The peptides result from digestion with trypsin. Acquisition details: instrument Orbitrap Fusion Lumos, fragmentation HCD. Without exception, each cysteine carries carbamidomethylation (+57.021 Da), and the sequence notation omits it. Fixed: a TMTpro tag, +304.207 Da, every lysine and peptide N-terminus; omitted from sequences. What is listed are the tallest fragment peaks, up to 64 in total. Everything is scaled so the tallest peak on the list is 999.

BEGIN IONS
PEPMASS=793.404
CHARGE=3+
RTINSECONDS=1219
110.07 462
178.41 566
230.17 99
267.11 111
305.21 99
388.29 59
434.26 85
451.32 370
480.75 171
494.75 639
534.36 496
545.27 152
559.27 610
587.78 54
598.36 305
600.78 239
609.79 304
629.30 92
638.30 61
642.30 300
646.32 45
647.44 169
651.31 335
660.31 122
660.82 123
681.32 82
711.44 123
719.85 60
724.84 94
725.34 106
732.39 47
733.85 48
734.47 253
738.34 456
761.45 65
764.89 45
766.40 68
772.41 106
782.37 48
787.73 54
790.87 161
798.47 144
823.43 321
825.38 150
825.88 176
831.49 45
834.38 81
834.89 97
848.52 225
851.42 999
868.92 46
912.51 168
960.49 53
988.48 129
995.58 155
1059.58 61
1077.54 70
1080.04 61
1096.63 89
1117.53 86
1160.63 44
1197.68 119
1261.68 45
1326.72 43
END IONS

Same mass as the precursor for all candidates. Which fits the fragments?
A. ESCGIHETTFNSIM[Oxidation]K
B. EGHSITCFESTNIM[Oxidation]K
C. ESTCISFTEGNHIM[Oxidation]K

A = ESCGIHETTFNSIM[Oxidation]K.

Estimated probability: 99%
Annotated peaks: 451.32 (y1), 598.36 (y2), 711.44 (y3), 798.47 (y4), 912.51 (y5), 1059.58 (y6), 1160.63 (y7), 1261.68 (y8), 434.26 (b1), 681.32 (b3), 738.34 (b4), 851.42 (b5), 988.48 (b6), 494.75 (b6^2), 1117.53 (b7), 559.27 (b7^2), 609.79 (b8^2), 660.31 (b9^2), 733.85 (b10^2), 790.87 (b11^2), 834.38 (b12^2), 534.36 (y2-CH4SO), 647.44 (y3-CH4SO), 734.47 (y4-CH4SO), 848.52 (y5-CH4SO), 995.58 (y6-CH4SO), 1096.63 (y7-CH4SO), 1197.68 (y8-CH4SO), 1326.72 (y9-CH4SO), 600.78 (b8-H2O^2), 651.31 (b9-H2O^2), 724.84 (b10-H2O^2), 825.38 (b12-H2O^2), 823.43 (a5), 960.49 (a6), 787.73 (parent-NH3^3), 267.11 (int(HE)), 110.07 (Imm-H), 305.21 (tag ion), 660.82 (b9^2 iso1), 725.34 (b10-H2O^2 iso1), 825.88 (b12-H2O^2 iso1), 834.89 (b12^2 iso1)